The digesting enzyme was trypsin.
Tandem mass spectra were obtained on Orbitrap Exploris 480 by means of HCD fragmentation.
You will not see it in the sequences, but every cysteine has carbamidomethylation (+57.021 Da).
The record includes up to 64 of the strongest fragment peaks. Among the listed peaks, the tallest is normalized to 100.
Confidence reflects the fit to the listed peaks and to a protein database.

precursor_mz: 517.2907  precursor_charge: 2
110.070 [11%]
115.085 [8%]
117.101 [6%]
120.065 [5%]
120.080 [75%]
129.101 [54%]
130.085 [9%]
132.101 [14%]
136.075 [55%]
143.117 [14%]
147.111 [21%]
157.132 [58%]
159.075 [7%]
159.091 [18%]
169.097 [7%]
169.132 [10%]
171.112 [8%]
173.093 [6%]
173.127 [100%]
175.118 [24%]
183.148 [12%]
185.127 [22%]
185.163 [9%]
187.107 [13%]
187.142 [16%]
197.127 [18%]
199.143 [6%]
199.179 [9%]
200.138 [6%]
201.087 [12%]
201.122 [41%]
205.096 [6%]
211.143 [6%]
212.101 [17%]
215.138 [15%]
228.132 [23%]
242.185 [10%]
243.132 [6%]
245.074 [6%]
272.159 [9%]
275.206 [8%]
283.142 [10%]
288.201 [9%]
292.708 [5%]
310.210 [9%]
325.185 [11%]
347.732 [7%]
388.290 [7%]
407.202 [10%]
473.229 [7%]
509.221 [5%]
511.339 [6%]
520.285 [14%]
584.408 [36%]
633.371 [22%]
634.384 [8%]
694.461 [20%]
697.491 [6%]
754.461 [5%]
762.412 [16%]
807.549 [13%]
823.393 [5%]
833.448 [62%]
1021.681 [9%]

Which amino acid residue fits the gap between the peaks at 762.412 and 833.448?
Difference 71.036, in line with alanine (A) (residue mass 71.037).

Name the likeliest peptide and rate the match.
{"SIAEIITMR": "99%"}

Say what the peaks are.
a2+ at 173.127, y1+ at 175.118, b2+ at 201.122, b3+ at 272.159, y3+ at 407.202, y4+ at 520.285, y5+ at 633.371, y6+ at 762.412, y7+ at 833.448

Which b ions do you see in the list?
b2 and b3.